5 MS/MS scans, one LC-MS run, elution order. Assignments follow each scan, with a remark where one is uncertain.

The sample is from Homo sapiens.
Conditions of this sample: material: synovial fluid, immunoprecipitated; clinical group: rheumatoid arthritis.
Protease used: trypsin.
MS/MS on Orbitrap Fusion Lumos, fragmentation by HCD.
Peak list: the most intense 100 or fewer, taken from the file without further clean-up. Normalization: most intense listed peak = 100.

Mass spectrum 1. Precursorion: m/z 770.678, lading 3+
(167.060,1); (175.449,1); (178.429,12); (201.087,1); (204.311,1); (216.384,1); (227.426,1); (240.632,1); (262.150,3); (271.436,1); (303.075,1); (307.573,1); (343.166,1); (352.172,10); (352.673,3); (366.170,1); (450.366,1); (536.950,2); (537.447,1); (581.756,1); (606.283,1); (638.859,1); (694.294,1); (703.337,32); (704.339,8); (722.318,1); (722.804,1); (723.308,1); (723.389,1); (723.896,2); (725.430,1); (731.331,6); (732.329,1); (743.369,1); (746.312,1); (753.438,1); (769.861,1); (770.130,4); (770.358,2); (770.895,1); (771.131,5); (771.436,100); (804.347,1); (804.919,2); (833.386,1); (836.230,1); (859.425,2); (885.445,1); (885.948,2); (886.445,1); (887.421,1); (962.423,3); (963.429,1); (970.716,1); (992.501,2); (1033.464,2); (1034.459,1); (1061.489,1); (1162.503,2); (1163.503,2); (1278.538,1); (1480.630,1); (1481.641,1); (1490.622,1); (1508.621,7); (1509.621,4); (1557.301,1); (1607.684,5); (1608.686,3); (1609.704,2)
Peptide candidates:
* KYTYNYEAESSS[Formyl]GVPGTADSR (0.40)
* KYTYNYEAESS[Formyl]SGVPGTADSR (0.40)
The doubt is over which residue is modified.
Precursor neutral mass: 2309.012 Da
Ions assigned (first sequence):
ion	m/z
int(EA)	201.087
y2	262.150
y7-18^2+	343.166
y7^2+	352.172
y7^2+ 13C	352.673
b9^2+	581.756
y6	606.283
y7	703.337
y7 13C	704.339
b14^2+	804.347
b6	833.386
y9	859.425
b7	962.423
b7 13C	963.429
b8	1033.464
b8 13C	1034.459
y11	1061.489
b9	1162.503
b9 13C	1163.503
a13	1480.630
a13 13C	1481.641
b13	1508.621
b13 13C	1509.621
b14	1607.684
b14 13C	1608.686
b14 13C2	1609.704

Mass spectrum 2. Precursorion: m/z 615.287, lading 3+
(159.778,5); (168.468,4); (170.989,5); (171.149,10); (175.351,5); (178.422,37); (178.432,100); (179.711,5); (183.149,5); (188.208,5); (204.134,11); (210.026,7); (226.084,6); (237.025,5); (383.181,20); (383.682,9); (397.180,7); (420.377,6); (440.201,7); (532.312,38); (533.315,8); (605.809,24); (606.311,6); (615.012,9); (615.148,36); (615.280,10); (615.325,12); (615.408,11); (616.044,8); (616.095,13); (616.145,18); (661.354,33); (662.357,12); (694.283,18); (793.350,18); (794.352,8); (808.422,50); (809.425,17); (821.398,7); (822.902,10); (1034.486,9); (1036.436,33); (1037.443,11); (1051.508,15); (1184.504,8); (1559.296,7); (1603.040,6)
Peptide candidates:
* DSGRDYVS[Formyl]QFEGSALGK (0.40)
Precursor neutral mass: 1842.839 Da
Ions assigned:
ion	m/z
y2	204.134
b7^2+	397.180
y6	532.312
y6 13C	533.315
y7	661.354
y7 13C	662.357
b6	694.283
b7	793.350
b7 13C	794.352
y8	808.422
y8 13C	809.425
y15^2+	821.398
y10-17	1034.486
b9	1036.436
b9 13C	1037.443
y10	1051.508

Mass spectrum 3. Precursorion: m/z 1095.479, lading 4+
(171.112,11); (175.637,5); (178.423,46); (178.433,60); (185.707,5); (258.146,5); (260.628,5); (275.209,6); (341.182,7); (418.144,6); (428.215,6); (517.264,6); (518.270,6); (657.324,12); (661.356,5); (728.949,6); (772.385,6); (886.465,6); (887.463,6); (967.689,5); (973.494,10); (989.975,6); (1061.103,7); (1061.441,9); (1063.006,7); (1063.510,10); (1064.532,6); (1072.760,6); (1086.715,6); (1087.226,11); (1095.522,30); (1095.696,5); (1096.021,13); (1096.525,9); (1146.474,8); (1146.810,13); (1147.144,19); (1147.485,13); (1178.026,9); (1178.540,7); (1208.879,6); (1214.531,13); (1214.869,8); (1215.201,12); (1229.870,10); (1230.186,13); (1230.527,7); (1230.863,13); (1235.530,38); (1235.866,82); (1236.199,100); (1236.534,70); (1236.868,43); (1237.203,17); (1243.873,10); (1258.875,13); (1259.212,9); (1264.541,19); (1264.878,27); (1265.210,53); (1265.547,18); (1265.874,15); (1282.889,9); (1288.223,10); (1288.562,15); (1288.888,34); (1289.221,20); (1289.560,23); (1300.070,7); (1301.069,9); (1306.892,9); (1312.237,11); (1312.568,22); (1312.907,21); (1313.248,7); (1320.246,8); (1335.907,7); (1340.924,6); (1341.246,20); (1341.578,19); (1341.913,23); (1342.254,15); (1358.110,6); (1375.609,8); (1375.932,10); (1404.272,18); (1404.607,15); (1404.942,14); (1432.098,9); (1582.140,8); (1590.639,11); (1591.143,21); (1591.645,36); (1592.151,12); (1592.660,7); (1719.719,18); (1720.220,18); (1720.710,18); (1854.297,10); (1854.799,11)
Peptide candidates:
* GISTSAASPAVGTVGMDM[Oxidation]DEDDDFSKW[Dioxidation]NFYYSPQSSPDKK (0.15)
* GISTSAASPAVGTVGM[Oxidation]DMDEDDDFSKW[Dioxidation]NFYYSPQSSPDKK (0.15)
* GISTSAASPAVGTVGM[Oxidation]DM[Dioxidation]DEDDDFSKWNFYYSPQSSPDKK (0.05)
The doubt is over which residue is modified.
Precursor neutral mass: 4377.887 Da
Ions assigned (first sequence):
ion	m/z
b2	171.112
b3	258.146
y2	275.209
b4-18	341.182
b5-18	428.215
b6	517.264
b8-18	657.324
y6	661.356
b9	772.385
y8	886.465
y8 13C	887.463
y9	973.494
y29^3+	1146.474
y29^3+ 13C	1146.810
y29^3+ 13C2	1147.144
y29^3+ 13C3	1147.485
y32^3+	1235.530
y32^3+ 13C	1235.866
y32^3+ 13C2	1236.199
y32^3+ 13C3	1236.534
y33^3+	1264.541
y33^3+ 13C	1264.878
y33^3+ 13C2	1265.210
y33^3+ 13C3	1265.547
y34^3+	1288.223
y34^3+ 13C	1288.562
y34^3+ 13C2	1288.888
y34^3+ 13C3	1289.221
b26^2+	1301.069
y36^3+	1340.924
y26-17^2+	1582.140
y26^2+	1590.639
y26^2+ 13C	1591.143
y26^2+ 13C2	1591.645
y26^2+ 13C3	1592.151

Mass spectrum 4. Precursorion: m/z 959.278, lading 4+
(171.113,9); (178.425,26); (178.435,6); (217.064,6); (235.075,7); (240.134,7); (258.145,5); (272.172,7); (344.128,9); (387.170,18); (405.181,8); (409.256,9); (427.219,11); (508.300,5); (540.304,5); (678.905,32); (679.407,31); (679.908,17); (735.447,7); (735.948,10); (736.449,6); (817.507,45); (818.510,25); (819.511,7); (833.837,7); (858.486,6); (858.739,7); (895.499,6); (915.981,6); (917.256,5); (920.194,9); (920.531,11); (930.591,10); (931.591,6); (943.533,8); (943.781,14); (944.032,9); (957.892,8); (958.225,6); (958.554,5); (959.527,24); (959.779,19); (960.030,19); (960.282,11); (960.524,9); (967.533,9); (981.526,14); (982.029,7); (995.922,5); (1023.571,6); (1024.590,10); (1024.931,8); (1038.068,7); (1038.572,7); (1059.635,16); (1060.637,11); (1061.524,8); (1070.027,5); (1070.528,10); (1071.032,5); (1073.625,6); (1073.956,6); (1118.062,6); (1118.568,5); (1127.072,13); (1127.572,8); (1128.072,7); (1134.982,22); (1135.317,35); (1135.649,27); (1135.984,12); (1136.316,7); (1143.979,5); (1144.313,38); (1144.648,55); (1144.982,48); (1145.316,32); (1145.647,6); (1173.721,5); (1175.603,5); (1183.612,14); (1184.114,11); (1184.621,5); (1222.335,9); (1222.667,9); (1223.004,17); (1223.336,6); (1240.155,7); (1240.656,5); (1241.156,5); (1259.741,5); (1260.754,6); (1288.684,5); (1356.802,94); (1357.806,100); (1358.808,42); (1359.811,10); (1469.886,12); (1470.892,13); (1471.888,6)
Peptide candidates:
* AVSM[Oxidation]PS[Formyl]FSILGSDVRVPSYTLILPSLELPVLHVPR (0.10)
* AVSM[Oxidation]PSFSILGSDVRVPS[Formyl]YTLILPSLELPVLHVPR (0.10)
* AVSM[Oxidation]PSFSILGS[Formyl]DVRVPSYTLILPSLELPVLHVPR (0.10)
* AVSM[Oxidation]PSFS[Formyl]ILGSDVRVPSYTLILPSLELPVLHVPR (0.10)
The doubt is over which residue is modified.
Precursor neutral mass: 3833.083 Da
Ions assigned (first sequence):
ion	m/z
b2	171.113
b3-18	240.134
b3	258.145
y2	272.172
b4-18	387.170
b4	405.181
y7^2+	409.256
int(PSLE)	427.219
y4	508.300
int(PSLEL)	540.304
y12^2+	678.905
y12^2+ 13C	679.407
y12^2+ 13C2	679.908
y13^2+	735.447
y13^2+ 13C	735.948
y13^2+ 13C2	736.449
y7	817.507
y7 13C	818.510
y7 13C2	819.511
y8	930.591
y8 13C	931.591
y9	1059.635
y9 13C	1060.637
b20^2+	1070.027
b20^2+ 13C	1070.528
b20^2+ 13C2	1071.032
b21-17^2+	1118.062
b21-17^2+ 13C	1118.568
y31^3+	1143.979
y11	1259.741
y11 13C	1260.754
y12	1356.802
y12 13C	1357.806
y12 13C2	1358.808
y12 13C3	1359.811
y13	1469.886
y13 13C	1470.892
y13 13C2	1471.888

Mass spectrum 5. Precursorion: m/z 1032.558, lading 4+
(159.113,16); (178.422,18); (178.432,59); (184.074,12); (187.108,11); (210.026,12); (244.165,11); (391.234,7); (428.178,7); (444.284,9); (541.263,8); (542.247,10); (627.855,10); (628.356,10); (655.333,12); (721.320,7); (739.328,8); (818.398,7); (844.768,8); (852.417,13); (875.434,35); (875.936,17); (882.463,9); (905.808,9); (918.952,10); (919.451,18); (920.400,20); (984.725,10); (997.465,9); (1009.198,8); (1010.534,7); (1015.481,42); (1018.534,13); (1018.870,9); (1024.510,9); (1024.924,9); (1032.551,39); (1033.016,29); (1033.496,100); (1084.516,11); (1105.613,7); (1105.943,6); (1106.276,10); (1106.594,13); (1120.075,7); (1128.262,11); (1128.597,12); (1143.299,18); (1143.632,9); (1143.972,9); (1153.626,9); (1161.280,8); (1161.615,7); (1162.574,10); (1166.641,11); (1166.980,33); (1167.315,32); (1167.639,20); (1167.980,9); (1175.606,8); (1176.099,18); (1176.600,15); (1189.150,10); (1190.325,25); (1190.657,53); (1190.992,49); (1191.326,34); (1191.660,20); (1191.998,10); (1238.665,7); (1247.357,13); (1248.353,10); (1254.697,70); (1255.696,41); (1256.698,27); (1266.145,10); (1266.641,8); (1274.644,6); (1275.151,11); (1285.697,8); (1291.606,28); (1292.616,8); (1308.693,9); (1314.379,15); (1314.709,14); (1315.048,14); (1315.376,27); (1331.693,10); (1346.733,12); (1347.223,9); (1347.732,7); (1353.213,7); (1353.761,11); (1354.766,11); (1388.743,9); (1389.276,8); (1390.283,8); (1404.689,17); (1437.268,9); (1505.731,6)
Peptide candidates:
* SVSDGIAALDLNAVANKIADFELPTIIVPEQTIEIPSIK, carrying a sodium ion in place of a proton (+21.982 Da) at an undetermined site (0.40)
Precursor neutral mass: 4126.203 Da
Ions assigned:
ion	m/z
a2	159.113
b2	187.108
b5-18	428.178
y4	444.284
b6-18	541.263
y11^2+	627.855
y11^2+ 13C	628.356
y32^3+	1166.641
y32^3+ 13C	1166.980
y32^3+ 13C2	1167.315
y32^3+ 13C3	1167.639
b23^2+	1175.606
b23^2+ 13C	1176.099
b23^2+ 13C2	1176.600
y33^3+	1190.325
y33^3+ 13C	1190.657
y33^3+ 13C2	1190.992
y33^3+ 13C3	1191.326
y11	1254.697
y11 13C	1255.696
y11 13C2	1256.698
b25-17^2+	1266.145
b25-17^2+ 13C	1266.641
b25^2+	1274.644
b25^2+ 13C	1275.151
y37^3+	1314.379
y37^3+ 13C	1314.709
y37^3+ 13C2	1315.048
y37^3+ 13C3	1315.376
y12	1353.761
y12 13C	1354.766
y25^2+	1390.283
b28^2+	1437.268